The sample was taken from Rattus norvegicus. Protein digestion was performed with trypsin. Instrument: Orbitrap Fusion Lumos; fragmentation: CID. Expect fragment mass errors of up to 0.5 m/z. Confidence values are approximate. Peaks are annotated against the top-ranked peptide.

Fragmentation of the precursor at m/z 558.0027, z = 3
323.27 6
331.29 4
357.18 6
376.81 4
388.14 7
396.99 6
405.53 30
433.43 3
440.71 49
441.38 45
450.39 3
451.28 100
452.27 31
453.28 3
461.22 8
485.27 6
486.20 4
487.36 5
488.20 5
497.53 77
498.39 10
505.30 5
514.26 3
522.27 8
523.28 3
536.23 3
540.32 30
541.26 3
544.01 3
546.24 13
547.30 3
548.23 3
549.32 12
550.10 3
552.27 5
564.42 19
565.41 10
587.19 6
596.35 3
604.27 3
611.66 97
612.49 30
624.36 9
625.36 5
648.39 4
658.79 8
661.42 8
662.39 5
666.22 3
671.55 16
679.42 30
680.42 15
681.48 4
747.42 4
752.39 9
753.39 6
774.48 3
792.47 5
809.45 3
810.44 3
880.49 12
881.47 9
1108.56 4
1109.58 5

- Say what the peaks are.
  y1 at 451.28; y2 at 564.42; y3 at 679.42; y4 at 792.47; b2 at 461.22; b3 at 624.36; b4 at 752.39; b5 at 809.45; b5(2+) at 405.53; b6 at 880.49; b6(2+) at 440.71; b7(2+) at 497.53; b8 at 1108.56; b9(2+) at 611.66; y3-H2O at 661.42; y4-H2O at 774.48; a3 at 596.35; y1+i at 452.27; b3+i at 625.36; y3+i at 680.42

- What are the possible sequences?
  (+304.21)-GVYQGALDLK(+304.21) 99%

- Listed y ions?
  y1, y2, y3 and y4.

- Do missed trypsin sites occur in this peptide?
  Zero missed sites.

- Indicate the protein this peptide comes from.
  E3 ubiquitin/ISG15 ligase TRIM25 (Trim25, Q6P7B3), residues 335 to 344.

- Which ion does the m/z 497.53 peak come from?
  At m/z 497.53: b7(2+), corresponding to the first 7 residues (GVYQGAL), charge 2+.